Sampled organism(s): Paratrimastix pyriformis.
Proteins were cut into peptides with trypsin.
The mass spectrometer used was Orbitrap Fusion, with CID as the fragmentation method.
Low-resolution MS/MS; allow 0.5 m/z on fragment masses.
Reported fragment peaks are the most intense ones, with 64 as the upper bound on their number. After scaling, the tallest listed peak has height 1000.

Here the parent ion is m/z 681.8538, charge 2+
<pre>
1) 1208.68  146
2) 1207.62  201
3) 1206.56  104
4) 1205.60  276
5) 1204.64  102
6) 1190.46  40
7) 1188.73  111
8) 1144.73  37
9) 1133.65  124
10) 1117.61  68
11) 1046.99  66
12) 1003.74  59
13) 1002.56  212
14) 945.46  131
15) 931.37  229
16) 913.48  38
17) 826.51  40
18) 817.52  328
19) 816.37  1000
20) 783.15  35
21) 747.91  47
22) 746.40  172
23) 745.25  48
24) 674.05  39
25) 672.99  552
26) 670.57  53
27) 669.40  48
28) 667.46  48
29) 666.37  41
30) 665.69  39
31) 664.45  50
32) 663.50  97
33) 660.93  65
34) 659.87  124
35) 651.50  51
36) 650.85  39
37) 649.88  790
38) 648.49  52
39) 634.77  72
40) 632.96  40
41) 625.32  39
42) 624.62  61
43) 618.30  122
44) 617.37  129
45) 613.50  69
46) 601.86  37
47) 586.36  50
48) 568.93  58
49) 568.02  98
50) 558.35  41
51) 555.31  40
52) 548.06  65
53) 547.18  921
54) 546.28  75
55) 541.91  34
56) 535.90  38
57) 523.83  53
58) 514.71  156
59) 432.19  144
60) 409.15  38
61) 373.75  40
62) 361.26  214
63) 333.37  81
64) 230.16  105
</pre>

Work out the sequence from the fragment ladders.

At charge 2+, a precursor m/z of 681.8538 gives a neutral mass of 1361.693 Da.

From a start of water plus a proton (19.018), the y ions read from the C-terminal end:
y ion 546.28: +527.26 = a gap, left open
y ion 617.37: +71.09 = A
y ion 816.37: +199.00 = maybe A + Q; order not shown
y ion 931.37: +115.00 = D
y ion 1002.56: +71.19 = A
MH+ minus the last y ion: 360.14 = M with the terminal +229.16

The b ladder begins at 1.007 (a proton) and is read from the N-terminus:
b1 361.26: +360.25 = M with the terminal +229.16
b2 432.19: +70.93 = A
b3 547.18: +114.99 = D
b5 746.40: +199.22 = maybe A + Q; order not shown
b7 945.46: +199.06 = maybe A + Q; order not shown
b9 1117.61: +172.15 = maybe A + T, or D + G; order not shown
b10 1188.73: +71.12 = A
Remainder from the last b ion to MH+ minus water: 155.96 = R

Given the precursor mass, the b ion at 945.46 and the y ion at 546.28 break bonds that are 128.03 apart: Q

These steps get as far as (tmt)-MAD[199.22]AQ[172.15]AR, leaving the gaps open.

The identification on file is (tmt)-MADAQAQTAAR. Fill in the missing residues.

- AQ: calculated 199.096, observed 199.22
- TA: calculated 172.085, observed 172.15
Whole peptide: calculated 1361.692 Da, measured 1361.693.

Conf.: 0.99
Interpreted peaks: 816.37 -> y8; 547.18 -> b3; 672.99 -> p-H2O++; 817.52 -> y8 13C; 931.37 -> y9; 361.26 -> b1; 1002.56 -> y10; 746.40 -> b5; 432.19 -> b2; 945.46 -> b7; 617.37 -> y6; 1188.73 -> b10; 333.37 -> a1; 546.28 -> y5; 1117.61 -> b9; 548.06 -> b3 13C; 1003.74 -> y10 13C; 913.48 -> y9-H2O